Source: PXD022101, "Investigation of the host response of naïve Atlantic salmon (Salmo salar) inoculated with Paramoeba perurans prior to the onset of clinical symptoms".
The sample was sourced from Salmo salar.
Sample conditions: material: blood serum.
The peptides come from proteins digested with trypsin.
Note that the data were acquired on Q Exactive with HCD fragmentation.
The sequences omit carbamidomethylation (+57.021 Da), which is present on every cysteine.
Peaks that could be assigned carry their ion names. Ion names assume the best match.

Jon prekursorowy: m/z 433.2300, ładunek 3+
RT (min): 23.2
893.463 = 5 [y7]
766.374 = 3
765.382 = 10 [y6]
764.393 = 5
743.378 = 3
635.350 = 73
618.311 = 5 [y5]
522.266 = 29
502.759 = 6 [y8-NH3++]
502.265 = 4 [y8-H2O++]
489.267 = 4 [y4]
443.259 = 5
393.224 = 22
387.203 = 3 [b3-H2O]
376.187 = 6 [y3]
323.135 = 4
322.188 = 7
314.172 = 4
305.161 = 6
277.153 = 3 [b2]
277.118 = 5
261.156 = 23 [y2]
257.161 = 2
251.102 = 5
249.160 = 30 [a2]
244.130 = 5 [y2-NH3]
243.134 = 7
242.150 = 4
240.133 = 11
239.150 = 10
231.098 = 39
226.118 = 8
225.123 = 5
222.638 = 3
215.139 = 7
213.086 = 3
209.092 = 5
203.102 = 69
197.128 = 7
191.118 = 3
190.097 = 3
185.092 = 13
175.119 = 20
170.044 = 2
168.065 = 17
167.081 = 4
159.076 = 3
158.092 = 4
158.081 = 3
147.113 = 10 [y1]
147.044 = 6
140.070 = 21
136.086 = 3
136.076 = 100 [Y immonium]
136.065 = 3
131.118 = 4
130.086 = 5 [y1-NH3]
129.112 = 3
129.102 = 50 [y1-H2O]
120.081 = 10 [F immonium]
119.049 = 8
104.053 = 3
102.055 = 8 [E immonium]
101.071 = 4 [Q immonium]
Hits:
  YIQKFELDNK (prob. 0.99)
Mods: none
Precursor error: -2.5 ppm
Protein: LOW QUALITY PROTEIN: complement C3 (LOC106586139, A0A1S3PMF1)
Location: 1414-1423
Further peaks fit a co-eluting peptide: TELEAFR [z=2] - y1 = 175.12, b2 = 231.10, y2 = 322.19, y3 = 393.22, y4 = 522.27, y5 = 635.35, y6 = 764.39